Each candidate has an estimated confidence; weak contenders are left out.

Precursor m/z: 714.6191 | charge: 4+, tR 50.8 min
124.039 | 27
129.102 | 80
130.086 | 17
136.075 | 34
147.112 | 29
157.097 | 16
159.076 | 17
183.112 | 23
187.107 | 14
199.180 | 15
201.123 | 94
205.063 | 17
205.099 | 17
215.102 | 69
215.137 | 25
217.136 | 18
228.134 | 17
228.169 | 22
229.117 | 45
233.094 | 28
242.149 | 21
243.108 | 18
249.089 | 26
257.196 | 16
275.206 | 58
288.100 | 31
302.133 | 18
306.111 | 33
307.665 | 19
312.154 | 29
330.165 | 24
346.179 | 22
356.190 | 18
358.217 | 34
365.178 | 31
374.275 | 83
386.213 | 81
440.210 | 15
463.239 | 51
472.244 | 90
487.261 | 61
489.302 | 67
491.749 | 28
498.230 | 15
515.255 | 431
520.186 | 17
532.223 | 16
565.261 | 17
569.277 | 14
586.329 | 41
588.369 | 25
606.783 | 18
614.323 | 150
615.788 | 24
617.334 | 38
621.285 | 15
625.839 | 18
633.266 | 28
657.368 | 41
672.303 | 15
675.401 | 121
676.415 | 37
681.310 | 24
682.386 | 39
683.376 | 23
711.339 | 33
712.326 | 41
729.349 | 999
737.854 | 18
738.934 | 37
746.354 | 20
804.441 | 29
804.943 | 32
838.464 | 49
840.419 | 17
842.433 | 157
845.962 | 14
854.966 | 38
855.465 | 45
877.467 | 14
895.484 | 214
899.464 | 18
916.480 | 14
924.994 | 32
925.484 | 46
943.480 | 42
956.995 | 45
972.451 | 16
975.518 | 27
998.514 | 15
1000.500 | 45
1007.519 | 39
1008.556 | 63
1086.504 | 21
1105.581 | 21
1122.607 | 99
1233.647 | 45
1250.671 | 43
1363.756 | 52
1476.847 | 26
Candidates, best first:
#1 RTGAEVDITGM[+15.9949]TMLLQNLGYSVDVKK, 95%
Elemental formula: C122H207N33O41S2
Precursor error: -3.3 ppm
Protein match: Caspase-1 (CASP1, P29466)
Location: 179-204
Species: Homo sapiens
Precursor neutral mass: 2854.447 Da
Residues whose order the peaks leave open: R1-A4, N17-L18
Annotation:
m/z 129.10: y1-H2O
m/z 130.09: y1-NH3
m/z 136.08: Imm-Y
m/z 147.11: y1
m/z 159.08: int(TG)
m/z 187.11: int(SV)
m/z 201.12: int(EV-CO)
m/z 205.06: int(GM[+15.9949])
m/z 205.10: int(TM-CO)
m/z 215.10: int(VD)
m/z 215.14: int(IT)
m/z 228.13: int(NL)
m/z 228.17: int(VK)
m/z 229.12: int(EV)
m/z 233.09: int(TM)
m/z 242.15: int(LQ)
m/z 243.11: int(QN)
m/z 249.09: int(M[+15.9949]T)
m/z 257.20: y2-H2O
m/z 275.21: y2
m/z 288.10: int(TGM[+15.9949]-H2O)
m/z 302.13: int(SVD)
m/z 306.11: int(TGM[+15.9949])
m/z 307.67: b6(2+)
m/z 312.15: int(DIT-H2O)
m/z 330.17: int(DIT)
m/z 346.18: int(TML)
m/z 356.19: int(LQN)
m/z 358.22: a4
m/z 365.18: b7(2+)
m/z 374.28: y3
m/z 386.21: b4
m/z 463.24: b9-H2O(2+)
m/z 472.24: b9(2+)
m/z 487.26: a5
m/z 489.30: y4
m/z 491.75: b10-H2O(2+)
m/z 498.23: b5-NH3
m/z 515.26: b5
m/z 565.26: b11-H2O(2+)
m/z 586.33: a6
m/z 588.37: y5
m/z 614.32: b6
m/z 615.79: b12-H2O(2+)
m/z 625.84: y11(2+)
m/z 675.40: y6
m/z 681.31: b13-H2O(2+)
m/z 682.39: y12(2+)
m/z 711.34: b7-H2O
m/z 712.33: b7-NH3
m/z 729.35: b7
m/z 737.85: b14-H2O(2+)
m/z 804.44: y14(2+)
m/z 804.94: y14(2+)+i
m/z 838.46: y7
m/z 842.43: b8
m/z 845.96: y15-H2O(2+)
m/z 854.97: y15(2+)
m/z 855.47: y15(2+)+i
m/z 877.47: y8-H2O
m/z 895.48: y8
m/z 924.99: y17-CH4SO(2+)
m/z 943.48: b9
m/z 957.00: y17(2+)
m/z 975.52: y18-CH4SO(2+)
m/z 998.51: y18-H2O(2+)
m/z 1000.50: b10
m/z 1007.52: y18(2+)
m/z 1105.58: y10-NH3
m/z 1122.61: y10
m/z 1233.65: y11-NH3
m/z 1250.67: y11
m/z 1363.76: y12
m/z 1476.85: y13

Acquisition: The biological material was derived from Homo sapiens. Enzymatic digestion was performed using trypsin. Note that fragmentation was by HCD.